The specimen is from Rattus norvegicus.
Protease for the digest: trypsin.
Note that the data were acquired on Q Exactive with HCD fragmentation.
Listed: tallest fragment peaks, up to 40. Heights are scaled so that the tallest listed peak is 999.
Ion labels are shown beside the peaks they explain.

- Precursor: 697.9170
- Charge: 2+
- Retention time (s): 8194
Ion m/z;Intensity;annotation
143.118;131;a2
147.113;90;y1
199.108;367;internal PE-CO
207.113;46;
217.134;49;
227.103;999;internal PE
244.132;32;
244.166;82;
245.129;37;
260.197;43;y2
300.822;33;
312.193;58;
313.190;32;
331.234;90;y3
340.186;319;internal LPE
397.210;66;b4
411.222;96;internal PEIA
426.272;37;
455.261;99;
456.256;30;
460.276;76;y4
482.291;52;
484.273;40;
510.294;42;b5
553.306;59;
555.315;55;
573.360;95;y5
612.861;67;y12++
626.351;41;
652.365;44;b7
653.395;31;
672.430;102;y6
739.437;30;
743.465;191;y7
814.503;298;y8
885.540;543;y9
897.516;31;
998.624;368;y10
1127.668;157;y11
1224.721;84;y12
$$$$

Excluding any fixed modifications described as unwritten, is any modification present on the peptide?
Modifications to report: none.

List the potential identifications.
1) GLPEIAAAVLEALK	0.99

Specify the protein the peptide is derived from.
Probable gluconokinase (Idnk, Q32PY9), residues 172 to 185.

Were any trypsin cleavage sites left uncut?
No, none.